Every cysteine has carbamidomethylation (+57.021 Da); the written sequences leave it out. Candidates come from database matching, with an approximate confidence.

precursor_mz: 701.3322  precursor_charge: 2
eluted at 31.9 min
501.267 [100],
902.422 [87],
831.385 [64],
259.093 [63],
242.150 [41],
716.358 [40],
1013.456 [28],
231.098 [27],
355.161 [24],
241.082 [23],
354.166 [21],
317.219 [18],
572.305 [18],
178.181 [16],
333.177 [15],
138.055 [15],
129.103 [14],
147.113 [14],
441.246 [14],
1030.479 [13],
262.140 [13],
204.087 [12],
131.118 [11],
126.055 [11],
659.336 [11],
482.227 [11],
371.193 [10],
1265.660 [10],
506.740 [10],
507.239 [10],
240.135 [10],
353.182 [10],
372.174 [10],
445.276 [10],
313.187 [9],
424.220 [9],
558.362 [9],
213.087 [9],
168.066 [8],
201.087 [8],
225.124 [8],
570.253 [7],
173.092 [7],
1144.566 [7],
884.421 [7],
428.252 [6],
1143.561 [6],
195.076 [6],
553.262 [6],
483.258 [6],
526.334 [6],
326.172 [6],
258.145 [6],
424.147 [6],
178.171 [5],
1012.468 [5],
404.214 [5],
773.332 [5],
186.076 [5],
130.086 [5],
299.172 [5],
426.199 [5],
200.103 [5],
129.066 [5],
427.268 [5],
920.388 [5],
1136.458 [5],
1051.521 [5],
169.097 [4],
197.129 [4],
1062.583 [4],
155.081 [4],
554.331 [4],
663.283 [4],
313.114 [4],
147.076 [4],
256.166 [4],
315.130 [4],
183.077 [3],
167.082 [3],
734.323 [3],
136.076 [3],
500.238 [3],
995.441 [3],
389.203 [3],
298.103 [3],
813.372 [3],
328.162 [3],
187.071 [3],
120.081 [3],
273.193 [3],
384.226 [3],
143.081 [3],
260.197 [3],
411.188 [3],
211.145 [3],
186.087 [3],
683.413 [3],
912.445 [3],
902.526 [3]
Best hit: EELQAN(deam)GSAPAADK
Estimated probability: 99%
Lower-ranked matches: -
Formula: C57H92N16O25
Precursor error: +5.6 ppm
Bond coverage: 12 of 13
Observed mass: 1400.650 Da
Assigned peaks:
  501.267 y5
  902.422 y10
  831.385 y9
  259.093 b2
  242.150 internal-LQ
  716.358 y8
  1013.456 y11-NH3
  231.098 a2
  355.161 internal-PAAD
  241.082 b2-H2O
  354.166 b3-H2O
  572.305 y6
  333.177 y3
  129.103 y1-H2O
  147.113 y1
  1030.479 y11
  262.140 y2
  659.336 y7
  482.227 b4-H2O
  371.193 internal-ELQ
  506.740 y11-H2O^2
  507.239 y11-H2O^2 13C
  240.135 internal-APA
  353.182 internal-ELQ-H2O
  372.174 b3
  313.187 internal-LQA
  1144.566 y12 13C
  1143.561 y12
  553.262 b5-H2O
  483.258 y5-H2O
  1012.468 y11-H2O
  404.214 y4
  130.086 y1-NH3
  200.103 internal-QA
  169.097 internal-AP
  315.130 internal-QAN(deam)
  500.238 b4
  813.372 y9-H2O
  187.071 internal-AN(deam)
  143.081 internal-AA

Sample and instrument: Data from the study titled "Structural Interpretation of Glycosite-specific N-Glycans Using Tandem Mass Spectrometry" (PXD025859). Sample conditions: organism: Mus musculus; material: brain; treatment: hexosaminidase. The protease used was trypsin. The mass spectrometer used was Orbitrap Fusion Lumos, with HCD as the fragmentation method.